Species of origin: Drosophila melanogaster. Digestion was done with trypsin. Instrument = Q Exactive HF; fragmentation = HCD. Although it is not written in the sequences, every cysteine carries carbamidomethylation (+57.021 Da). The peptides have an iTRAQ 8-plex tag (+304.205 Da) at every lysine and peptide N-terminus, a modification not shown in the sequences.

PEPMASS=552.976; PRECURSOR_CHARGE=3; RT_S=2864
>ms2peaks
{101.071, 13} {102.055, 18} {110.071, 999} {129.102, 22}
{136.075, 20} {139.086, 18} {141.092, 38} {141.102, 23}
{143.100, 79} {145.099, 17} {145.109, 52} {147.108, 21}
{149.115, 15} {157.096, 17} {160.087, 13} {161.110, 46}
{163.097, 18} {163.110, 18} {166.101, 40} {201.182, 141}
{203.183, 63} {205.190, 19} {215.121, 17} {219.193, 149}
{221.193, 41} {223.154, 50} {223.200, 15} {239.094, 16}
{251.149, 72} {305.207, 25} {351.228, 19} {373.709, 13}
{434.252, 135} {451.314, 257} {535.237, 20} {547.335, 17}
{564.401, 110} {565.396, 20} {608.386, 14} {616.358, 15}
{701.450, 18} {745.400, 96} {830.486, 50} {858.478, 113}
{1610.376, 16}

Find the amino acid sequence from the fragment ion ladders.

A precursor at m/z 552.976 with charge 3+ means a neutral mass of 1655.906 Da.

y ions: C-terminus first, starting mass water plus a proton (19.018):
y1 451.314: +432.296 = K(+304.21)
y2 564.401: +113.087 = L/I
y3 701.450: +137.049 = H
How far from the last y ion to MH+? 955.46 = a gap that this step does not resolve

The b-ion series, read from the N-terminus, with a start of 1.007 (one proton):
b1 434.252: +433.245 = E with the terminal +304.21
b2 547.335: +113.083 = L/I

Between the cleavages of b 547.335 and y 701.450, by the precursor mass: 409.14 = a gap that this step does not resolve

So far the sequence reads EL[gap 409.14]HLK, with masses in place of the unread parts. Any L could be I.

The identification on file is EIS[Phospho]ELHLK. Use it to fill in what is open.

409.14 = S[Phospho]EL (calculated 409.125)
The whole peptide comes to 1655.911 Da, against 1655.906 measured.

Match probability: 0.99
Peaks accounted for: 451.314 is y1; 564.401 is y2; 701.450 is y3; 351.228 is y3++; 434.252 is b1; 547.335 is b2; 616.358 is b3-H3PO4; 745.400 is b4-H3PO4; 858.478 is b5-H3PO4; 223.154 is int LH-CO; 251.149 is int LH; 102.055 is immonium E; 110.071 is immonium H; 305.207 is tag ion